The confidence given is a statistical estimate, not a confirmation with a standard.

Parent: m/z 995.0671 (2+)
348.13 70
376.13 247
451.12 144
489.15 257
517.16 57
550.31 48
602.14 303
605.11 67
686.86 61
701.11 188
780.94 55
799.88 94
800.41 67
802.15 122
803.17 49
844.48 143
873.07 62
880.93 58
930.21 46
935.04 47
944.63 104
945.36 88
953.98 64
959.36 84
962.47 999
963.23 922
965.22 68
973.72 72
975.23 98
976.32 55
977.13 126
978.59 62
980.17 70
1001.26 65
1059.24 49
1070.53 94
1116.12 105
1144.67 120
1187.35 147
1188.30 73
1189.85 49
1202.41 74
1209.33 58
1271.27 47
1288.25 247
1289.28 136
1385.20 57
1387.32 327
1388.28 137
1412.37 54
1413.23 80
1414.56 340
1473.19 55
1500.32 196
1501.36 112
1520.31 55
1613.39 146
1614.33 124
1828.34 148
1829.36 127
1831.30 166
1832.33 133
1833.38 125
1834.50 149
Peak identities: {"y5": 517.16, "y9": 930.21, "y10": 1001.26, "y11": 1116.12, "y12": 1187.35, "y13": 1288.25, "y14": 1387.32, "y15": 1500.32, "b1": 376.13, "b2": 489.15, "b3": 602.14, "b4": 701.11, "b5": 802.15, "b8": 1059.24, "y13-NH3": 1271.27, "a1": 348.13, "b5 M+1": 803.17, "y12 M+1": 1188.30, "y13 M+1": 1289.28, "y14 M+1": 1388.28, "y15 M+1": 1501.36}
Top hit: (tmtpro)-ALIVTADANEAVALSAR, 0.99
Theoretical neutral mass: 1988.1227 Da
Share of listed intensity explained: 34%
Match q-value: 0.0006
Residues the ladder does not order: N9-V12, A13-R17

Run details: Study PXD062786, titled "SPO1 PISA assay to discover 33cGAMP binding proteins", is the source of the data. Sample organism: Bacillus phage SPO1. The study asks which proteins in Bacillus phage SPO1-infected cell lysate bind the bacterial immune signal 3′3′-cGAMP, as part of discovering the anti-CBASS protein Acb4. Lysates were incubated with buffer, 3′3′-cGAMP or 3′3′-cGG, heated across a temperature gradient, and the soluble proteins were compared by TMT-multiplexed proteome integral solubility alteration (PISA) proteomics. The sample: material: phage-infected cell lysate; extract: soluble protein after heat treatment (PISA); multiplexed conditions: buffer control, 3′3′-cGAMP 200 µM, 3′3′-cGG 200 µM; heat gradient 48–58 °C. The peptides come from proteins digested with trypsin. Spectra were recorded on Orbitrap Eclipse using CID fragmentation. Fragment tolerance: 0.5 m/z.